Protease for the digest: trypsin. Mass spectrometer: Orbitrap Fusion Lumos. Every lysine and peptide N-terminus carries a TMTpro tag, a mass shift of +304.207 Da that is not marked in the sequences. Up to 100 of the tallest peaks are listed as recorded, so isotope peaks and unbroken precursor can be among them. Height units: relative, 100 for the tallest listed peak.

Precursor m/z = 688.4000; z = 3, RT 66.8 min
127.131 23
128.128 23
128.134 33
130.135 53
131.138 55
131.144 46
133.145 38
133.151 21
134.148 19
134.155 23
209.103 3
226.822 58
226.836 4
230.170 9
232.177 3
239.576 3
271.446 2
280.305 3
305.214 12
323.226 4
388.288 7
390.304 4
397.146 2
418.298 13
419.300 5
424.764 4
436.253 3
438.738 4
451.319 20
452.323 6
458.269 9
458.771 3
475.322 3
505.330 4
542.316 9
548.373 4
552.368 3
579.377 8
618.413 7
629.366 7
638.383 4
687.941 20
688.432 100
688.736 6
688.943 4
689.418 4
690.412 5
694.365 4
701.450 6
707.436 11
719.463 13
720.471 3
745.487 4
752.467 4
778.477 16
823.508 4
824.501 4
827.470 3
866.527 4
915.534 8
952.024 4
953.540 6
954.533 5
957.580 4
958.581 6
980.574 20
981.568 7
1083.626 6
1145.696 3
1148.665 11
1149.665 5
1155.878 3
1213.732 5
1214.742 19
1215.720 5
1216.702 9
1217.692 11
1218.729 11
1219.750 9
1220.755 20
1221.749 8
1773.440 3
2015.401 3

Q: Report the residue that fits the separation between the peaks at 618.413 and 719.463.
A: Gap of 101.050 observed, consistent with residue mass 101.048 for threonine (T).

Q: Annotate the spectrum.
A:
tag reporter 127.131
tag reporter 128.128
tag reporter 128.134
tag reporter 130.135
tag reporter 131.138
tag reporter 131.144
tag reporter 133.145
tag reporter 133.151
tag reporter 134.148
tag reporter 134.155
tag ion 305.214
a1 390.304
b1 418.298
b1 iso1 419.300
y1 451.319
y1 iso1 452.323
y5^2 458.269
y5^2 iso1 458.771
b2 505.330
y7^2 542.316
y2 579.377
b3 618.413
y3-17 690.412
b4-18 701.450
y3 707.436
b4 719.463
b4 iso1 720.471
y4 778.477
b5 866.527
y5 915.534
b6 980.574
y7 1083.626
b8 1148.665
b8 iso1 1149.665

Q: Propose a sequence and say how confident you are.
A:
1) LSLTFNPAHAQQK | high, 99%

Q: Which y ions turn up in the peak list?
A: y1, y2, y3, y4, y5 and y7.

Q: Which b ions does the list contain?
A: b1, b2, b3, b4, b5, b6 and b8.